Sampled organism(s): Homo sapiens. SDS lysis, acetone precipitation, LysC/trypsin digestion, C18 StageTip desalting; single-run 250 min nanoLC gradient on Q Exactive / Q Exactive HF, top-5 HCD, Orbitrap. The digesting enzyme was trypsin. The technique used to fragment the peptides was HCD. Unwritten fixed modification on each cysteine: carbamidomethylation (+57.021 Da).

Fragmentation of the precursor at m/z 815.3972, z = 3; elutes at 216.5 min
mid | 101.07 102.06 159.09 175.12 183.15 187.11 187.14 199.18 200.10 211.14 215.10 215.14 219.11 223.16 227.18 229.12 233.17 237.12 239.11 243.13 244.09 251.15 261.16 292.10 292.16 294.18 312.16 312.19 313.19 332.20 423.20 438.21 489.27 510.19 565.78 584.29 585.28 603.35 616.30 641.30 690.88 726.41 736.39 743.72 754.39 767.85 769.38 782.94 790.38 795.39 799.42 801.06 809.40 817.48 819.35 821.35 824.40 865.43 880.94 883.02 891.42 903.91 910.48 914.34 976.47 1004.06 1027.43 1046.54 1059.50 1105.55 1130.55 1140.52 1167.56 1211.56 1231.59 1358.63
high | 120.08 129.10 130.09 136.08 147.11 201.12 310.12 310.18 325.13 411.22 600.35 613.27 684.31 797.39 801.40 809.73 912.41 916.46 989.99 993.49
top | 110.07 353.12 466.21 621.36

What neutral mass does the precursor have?
The calculation (m/z − 1.00728) × 3 returns 2443.170 Da.

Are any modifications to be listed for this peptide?
Yes, the peptide is modified: carbamylation on the N-terminus.

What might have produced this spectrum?
(carb)-GDHLFALLSSETHQEDPITYK (confident, 99%)

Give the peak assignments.
b3 at 353.12; y5 at 621.36; imm. H at 110.07; b4 at 466.21; imm. Y at 136.08; y2 at 310.18; y3 at 411.22; y1 at 147.11; imm. F at 120.08; y1-H2O at 129.10; b16^2 at 912.41; b6 at 684.31; a3 at 325.13; b5 at 613.27; b7 at 797.39; y17^2 at 989.99; y1-NH3 at 130.09; precursor-NH3^3 at 809.73; int. LS at 201.12; y16^2 at 916.46; y8 at 993.49; y7 at 865.43; a4 at 438.21; y9^2 at 565.78; y10^2 at 616.30; int. LFA at 332.20; int. PIT-H2O at 294.18; int. PI-CO at 183.15; b8 at 910.48; y18^2 at 1046.54; y9 at 1130.55; y14^2 at 824.40; y13^2 at 767.85; int. IT at 215.14; int. LF at 261.16; y6 at 736.39; imm. E at 102.06; y15^2 at 880.94; y8-NH3 at 976.47; int. PIT at 312.19; int. HL at 251.15; int. PI at 211.14; b14^2 at 790.38; precursor-H2O^3 at 809.40; int. FA at 219.11; b19-NH3^2 at 1059.50; y19^3 at 743.72; b16-NH3^2 at 903.91; int. LF-CO at 233.17; imm. Q at 101.07; int. TH at 239.11; int. HQED at 510.19; int. LL-CO at 199.18; int. HL-CO at 223.16; y10 at 1231.59; int. LL at 227.18; a5 at 585.28; y5-H2O at 603.35; y2-H2O at 292.16; int. IT-CO at 187.14